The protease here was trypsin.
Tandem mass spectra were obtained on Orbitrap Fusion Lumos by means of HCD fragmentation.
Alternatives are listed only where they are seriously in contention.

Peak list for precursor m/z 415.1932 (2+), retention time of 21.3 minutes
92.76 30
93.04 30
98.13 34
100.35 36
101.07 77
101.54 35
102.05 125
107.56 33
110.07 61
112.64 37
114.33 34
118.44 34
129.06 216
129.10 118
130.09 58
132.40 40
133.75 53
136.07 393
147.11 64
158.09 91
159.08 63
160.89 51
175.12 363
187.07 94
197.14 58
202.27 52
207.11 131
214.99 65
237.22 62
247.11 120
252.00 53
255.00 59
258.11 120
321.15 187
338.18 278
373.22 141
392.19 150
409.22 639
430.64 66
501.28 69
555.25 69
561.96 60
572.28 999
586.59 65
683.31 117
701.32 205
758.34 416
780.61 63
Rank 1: AGQ[Deamidated]YAYR
Est. probability: 0.99
Also possible: none close
Theoretical neutral mass: 828.3766 Da | Precursor error: -5.7 ppm | Bonds covered: 6 of 6 | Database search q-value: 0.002 | Measured neutral mass: 828.372 Da | Residues whose order the peaks leave open: none
Peaks accounted for: 572.28 y4 | 409.22 y3 | 758.34 y6 | 136.07 imm. Y | 175.12 y1 | 338.18 y2 | 129.06 b2 | 701.32 y5 | 321.15 y2-NH3 | 392.19 y3-NH3 | 258.11 b3 | 187.07 internal-GQ[Deamidated] | 158.09 y1-NH3 | 101.07 a2 | 555.25 y4-NH3 | 159.08 internal-GQ[Deamidated]-CO